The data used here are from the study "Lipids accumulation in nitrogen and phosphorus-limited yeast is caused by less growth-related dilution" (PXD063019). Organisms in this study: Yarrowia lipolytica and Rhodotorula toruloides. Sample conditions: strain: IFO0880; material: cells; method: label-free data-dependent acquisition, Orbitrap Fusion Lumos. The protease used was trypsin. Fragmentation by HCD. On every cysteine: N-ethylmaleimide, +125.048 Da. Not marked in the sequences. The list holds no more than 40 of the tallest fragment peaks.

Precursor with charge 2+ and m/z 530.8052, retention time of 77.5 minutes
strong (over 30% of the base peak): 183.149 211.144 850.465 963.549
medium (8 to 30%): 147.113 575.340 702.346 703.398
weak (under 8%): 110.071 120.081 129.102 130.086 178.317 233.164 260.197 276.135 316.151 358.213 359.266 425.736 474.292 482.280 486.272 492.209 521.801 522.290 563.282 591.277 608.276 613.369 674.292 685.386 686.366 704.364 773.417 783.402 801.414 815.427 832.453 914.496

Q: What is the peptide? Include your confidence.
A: PLFQTDVLK, 99%

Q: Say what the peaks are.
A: 120.081 (imm. F); 129.102 (y1-H2O); 130.086 (y1-NH3); 147.113 (y1); 183.149 (a2); 211.144 (b2); 260.197 (y2); 276.135 (internal-FQ); 316.151 (internal-TDV); 358.213 (b3); 359.266 (y3); 425.736 (y7^2+); 474.292 (y4); 482.280 (y8^2+); 486.272 (b4); 492.209 (internal-FQTD); 521.801 (parent-H2O^2+); 522.290 (parent-NH3^2+); 575.340 (y5); 685.386 (y6-H2O); 686.366 (y6-NH3); 702.346 (b6); 703.398 (y6); 773.417 (a7); 783.402 (b7-H2O); 801.414 (b7); 832.453 (y7-H2O); 850.465 (y7); 914.496 (b8); 963.549 (y8)

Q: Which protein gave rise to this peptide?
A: Ubiquinol-cytochrome-c reductase complex subunit (QCR10)-domain containing protein (AAT19DRAFT_13608, A0A2T0AC13, Rhodotorula toruloides), residues 82 to 90; it is shared, with other genes numbering 2.

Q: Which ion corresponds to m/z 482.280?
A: That peak, m/z 482.280, is y8^2+: the last 8 residues (LFQTDVLK), charge 2+.